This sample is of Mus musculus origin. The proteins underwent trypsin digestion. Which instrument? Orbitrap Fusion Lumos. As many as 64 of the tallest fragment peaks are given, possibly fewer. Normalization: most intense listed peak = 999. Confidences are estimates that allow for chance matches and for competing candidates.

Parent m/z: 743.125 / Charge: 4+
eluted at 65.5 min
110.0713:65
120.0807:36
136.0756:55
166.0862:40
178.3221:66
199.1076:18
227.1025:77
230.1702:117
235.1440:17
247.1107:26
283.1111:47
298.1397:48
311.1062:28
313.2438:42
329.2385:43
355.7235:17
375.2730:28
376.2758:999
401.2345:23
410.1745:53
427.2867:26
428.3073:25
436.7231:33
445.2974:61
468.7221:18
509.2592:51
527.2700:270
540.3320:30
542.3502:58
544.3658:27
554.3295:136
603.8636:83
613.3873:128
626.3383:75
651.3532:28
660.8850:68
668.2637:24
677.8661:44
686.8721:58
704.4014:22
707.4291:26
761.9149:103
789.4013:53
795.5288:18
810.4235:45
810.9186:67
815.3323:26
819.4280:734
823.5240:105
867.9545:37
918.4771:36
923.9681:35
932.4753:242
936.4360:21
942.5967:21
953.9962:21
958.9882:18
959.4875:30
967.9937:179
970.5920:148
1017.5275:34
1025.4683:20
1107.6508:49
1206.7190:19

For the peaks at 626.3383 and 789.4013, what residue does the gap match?
The gap equals 163.0630 and corresponds to tyrosine (Y), which has a residue mass of 163.0633.

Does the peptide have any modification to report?
Yes, it bears a TMT 6/10/11-plex tag on the N-terminus, oxidation on M18, trioxidation on C21 and a TMT 6/10/11-plex tag on K22.

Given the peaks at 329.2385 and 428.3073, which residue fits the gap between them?
The gap amounts to 99.0688; the matching residue is valine (V) at residue mass 99.0684.

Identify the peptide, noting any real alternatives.
[+229.1629]-VVNAPIFHVNSDDPEAVM[+15.9949]YVC[+47.9847]K[+229.1629], fairly confident

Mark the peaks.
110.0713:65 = immonium H
120.0807:36 = immonium F
136.0756:55 = immonium Y
166.0862:40 = unassigned
178.3221:66 = unassigned
199.1076:18 = int PE-28
227.1025:77 = int PE
230.1702:117 = cleaved tag
235.1440:17 = unassigned
247.1107:26 = int VM[+15.9949]
283.1111:47 = int M[+15.9949]Y-28
298.1397:48 = int PEA
311.1062:28 = int M[+15.9949]Y
313.2438:42 = unassigned
329.2385:43 = b1
355.7235:17 = unassigned
375.2730:28 = unassigned
376.2758:999 = y1
401.2345:23 = unassigned
410.1745:53 = int VM[+15.9949]Y
427.2867:26 = unassigned
428.3073:25 = b2
436.7231:33 = y5-64^2+
445.2974:61 = unassigned
468.7221:18 = y5^2+
509.2592:51 = y2-18
527.2700:270 = y2
540.3320:30 = unassigned
542.3502:58 = b3
544.3658:27 = unassigned
554.3295:136 = b8^2+
603.8636:83 = b9^2+
613.3873:128 = b4
626.3383:75 = y3
651.3532:28 = unassigned
660.8850:68 = b10^2+
668.2637:24 = unassigned
677.8661:44 = unassigned
686.8721:58 = unassigned
704.4014:22 = b11^2+
707.4291:26 = unassigned
761.9149:103 = b12^2+
789.4013:53 = y4
795.5288:18 = a6
810.4235:45 = b13-18^2+
810.9186:67 = b13-17^2+
815.3323:26 = unassigned
819.4280:734 = b13^2+
823.5240:105 = b6
867.9545:37 = b14^2+
918.4771:36 = unassigned
923.9681:35 = b15-17^2+
932.4753:242 = b15^2+
936.4360:21 = y5
942.5967:21 = a7
953.9962:21 = unassigned
958.9882:18 = b16-18^2+
959.4875:30 = b16-17^2+
967.9937:179 = b16^2+
970.5920:148 = b7
1017.5275:34 = b17^2+
1025.4683:20 = unassigned
1107.6508:49 = b8
1206.7190:19 = b9